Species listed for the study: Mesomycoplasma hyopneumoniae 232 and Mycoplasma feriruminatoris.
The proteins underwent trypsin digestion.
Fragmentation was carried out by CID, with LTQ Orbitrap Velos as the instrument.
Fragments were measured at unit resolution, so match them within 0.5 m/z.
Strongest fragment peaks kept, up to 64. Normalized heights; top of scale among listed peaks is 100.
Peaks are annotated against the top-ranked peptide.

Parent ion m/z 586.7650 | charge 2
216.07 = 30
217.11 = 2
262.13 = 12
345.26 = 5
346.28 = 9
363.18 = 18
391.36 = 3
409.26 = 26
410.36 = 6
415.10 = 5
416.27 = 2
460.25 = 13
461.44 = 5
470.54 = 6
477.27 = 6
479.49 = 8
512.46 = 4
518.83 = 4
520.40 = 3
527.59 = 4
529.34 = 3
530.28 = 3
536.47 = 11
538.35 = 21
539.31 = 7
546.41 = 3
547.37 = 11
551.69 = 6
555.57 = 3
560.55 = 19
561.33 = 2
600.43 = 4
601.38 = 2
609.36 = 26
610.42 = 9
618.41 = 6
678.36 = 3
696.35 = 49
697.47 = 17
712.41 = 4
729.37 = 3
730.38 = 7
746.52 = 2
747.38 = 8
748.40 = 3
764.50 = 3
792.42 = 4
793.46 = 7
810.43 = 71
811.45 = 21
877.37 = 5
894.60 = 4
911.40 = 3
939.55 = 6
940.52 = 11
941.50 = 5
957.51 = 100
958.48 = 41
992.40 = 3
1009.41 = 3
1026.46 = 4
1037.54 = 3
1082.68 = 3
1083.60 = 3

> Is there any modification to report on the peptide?
None to report.

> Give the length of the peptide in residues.
It contains 10 residues.

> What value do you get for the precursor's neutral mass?
Computed: 1171.515 Da. Method: (m/z − 1.00728) × 2.

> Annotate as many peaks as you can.
262.13 -> y2, 409.26 -> y3, 538.35 -> y4, 609.36 -> y5, 696.35 -> y6, 810.43 -> y7, 957.51 -> y8, 479.49 -> y8(2+), 536.47 -> y9(2+), 216.07 -> b2, 363.18 -> b3, 477.27 -> b4, 764.50 -> b7, 911.40 -> b8, 1026.46 -> b9, 678.36 -> y6-H2O, 792.42 -> y7-H2O, 793.46 -> y7-NH3, 939.55 -> y8-H2O, 940.52 -> y8-NH3, 345.26 -> b3-H2O, 346.28 -> b3-NH3, 460.25 -> b4-NH3, 547.37 -> b5-NH3, 747.38 -> b7-NH3, 1009.41 -> b9-NH3, 410.36 -> y3 M+1, 461.44 -> b4-NH3 M+1, 539.31 -> y4 M+1, 610.42 -> y5 M+1, 697.47 -> y6 M+1, 748.40 -> b7-NH3 M+1, 811.45 -> y7 M+1, 941.50 -> y8-NH3 M+1, 958.48 -> y8 M+1

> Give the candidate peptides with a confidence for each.
TNFNSAEFDK (prob. 0.99)

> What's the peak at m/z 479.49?
The ion y8(2+) accounts for m/z 479.49: the last 8 residues (FNSAEFDK), charge 2+.

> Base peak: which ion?
The ion observed at m/z 957.51 is y8. It represents the last 8 residues (FNSAEFDK), charge 1+.